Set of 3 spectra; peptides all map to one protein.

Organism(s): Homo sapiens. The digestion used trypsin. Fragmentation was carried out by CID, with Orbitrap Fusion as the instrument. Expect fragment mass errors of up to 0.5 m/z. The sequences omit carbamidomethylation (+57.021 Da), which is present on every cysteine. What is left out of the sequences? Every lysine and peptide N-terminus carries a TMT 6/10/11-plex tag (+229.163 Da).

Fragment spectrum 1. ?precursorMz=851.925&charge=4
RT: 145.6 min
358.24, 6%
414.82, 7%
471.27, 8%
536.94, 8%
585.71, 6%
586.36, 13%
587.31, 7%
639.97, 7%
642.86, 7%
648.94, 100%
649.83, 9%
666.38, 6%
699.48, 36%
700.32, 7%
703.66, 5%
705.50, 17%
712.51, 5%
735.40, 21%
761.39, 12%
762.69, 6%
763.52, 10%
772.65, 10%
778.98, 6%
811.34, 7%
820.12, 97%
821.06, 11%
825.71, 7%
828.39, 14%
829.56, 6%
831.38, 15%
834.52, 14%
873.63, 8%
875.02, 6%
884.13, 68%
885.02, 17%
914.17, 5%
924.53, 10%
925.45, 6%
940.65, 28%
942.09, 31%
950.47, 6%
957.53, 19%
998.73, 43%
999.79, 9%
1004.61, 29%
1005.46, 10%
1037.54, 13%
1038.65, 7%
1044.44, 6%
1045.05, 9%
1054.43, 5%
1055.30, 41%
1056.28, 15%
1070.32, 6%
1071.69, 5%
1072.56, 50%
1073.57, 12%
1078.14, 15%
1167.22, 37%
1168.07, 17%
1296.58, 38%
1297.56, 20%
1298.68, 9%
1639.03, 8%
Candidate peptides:
  EVQLEEDPDLQLPFLLPEDGYSCDVVR (very strong, 99%)
Peak labels: 735.40: y6; 1296.58: y11; 648.94: y11²⁺; 705.50: y12²⁺; 884.13: y15²⁺; 940.65: y16²⁺; 1004.61: y17²⁺; 1167.22: y20²⁺; 586.36: b3; 699.48: b4; 828.39: b5; 414.82: b5²⁺; 957.53: b6; 1072.56: b7; 642.86: b9²⁺; 763.52: b11²⁺; 820.12: b12²⁺; 942.09: b14²⁺; 998.73: b15²⁺; 1055.30: b16²⁺; 471.27: y4-NH3; 875.02: y15-H2O²⁺; 700.32: b4 13C; 829.56: b5 13C; 1073.57: b7 13C; 1297.56: y11 13C

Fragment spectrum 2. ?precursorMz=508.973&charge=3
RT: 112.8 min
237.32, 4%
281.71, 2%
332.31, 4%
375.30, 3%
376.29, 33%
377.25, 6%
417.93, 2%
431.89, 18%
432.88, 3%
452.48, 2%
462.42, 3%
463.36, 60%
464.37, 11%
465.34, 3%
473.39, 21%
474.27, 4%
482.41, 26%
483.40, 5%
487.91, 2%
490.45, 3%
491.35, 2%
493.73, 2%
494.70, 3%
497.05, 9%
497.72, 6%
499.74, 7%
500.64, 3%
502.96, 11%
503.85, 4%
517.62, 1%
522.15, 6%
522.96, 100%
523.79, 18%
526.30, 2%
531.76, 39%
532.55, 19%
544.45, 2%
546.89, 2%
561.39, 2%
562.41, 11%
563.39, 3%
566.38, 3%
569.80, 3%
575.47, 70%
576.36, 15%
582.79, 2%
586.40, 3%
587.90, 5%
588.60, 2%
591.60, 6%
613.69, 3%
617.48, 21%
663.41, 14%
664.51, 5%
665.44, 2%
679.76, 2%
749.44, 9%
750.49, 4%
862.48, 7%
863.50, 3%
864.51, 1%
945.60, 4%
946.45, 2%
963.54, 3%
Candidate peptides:
  DLQYITVSK (very strong, 99%)
Peak labels: 376.29: y1; 463.36: y2; 562.41: y3; 281.71: y3²⁺; 663.41: y4; 332.31: y4²⁺; 586.40: b3; 749.44: b4; 375.30: b4²⁺; 862.48: b5; 431.89: b5²⁺; 963.54: b6; 482.41: b6²⁺; 531.76: b7²⁺; 575.47: b8²⁺; 473.39: b6-H2O²⁺; 522.96: b7-H2O²⁺; 566.38: b8-H2O²⁺; 502.96: precursor-H2O³⁺; 377.25: y1 13C; 464.37: y2 13C; 563.39: y3 13C; 664.51: y4 13C; 750.49: b4 13C; 863.50: b5 13C

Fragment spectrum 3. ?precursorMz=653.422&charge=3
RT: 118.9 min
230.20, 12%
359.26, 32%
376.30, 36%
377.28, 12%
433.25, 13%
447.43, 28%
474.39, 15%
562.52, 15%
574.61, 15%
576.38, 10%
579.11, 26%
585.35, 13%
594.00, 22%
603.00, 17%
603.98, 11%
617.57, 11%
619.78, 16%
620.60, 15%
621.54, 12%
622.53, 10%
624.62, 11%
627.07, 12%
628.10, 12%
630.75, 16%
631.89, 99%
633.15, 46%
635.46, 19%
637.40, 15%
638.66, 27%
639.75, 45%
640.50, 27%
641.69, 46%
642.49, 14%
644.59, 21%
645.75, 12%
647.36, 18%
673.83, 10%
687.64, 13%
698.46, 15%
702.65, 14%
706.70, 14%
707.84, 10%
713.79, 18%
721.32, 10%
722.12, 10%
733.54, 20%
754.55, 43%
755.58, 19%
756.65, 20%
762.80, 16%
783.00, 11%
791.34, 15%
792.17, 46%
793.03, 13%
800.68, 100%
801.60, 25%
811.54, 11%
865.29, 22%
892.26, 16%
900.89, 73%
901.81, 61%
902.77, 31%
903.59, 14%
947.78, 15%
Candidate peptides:
  EPEIITVTLKK (very strong, 99%)
Peak labels: 376.30: y1; 733.54: y2; 947.78: y4; 574.61: y6²⁺; 687.64: y8²⁺; 800.68: y10²⁺; 359.26: b1; 585.35: b3; 698.46: b4; 811.54: b5; 792.17: b10²⁺; 377.28: y1 13C

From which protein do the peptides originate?
Afadin (AFDN, P55196).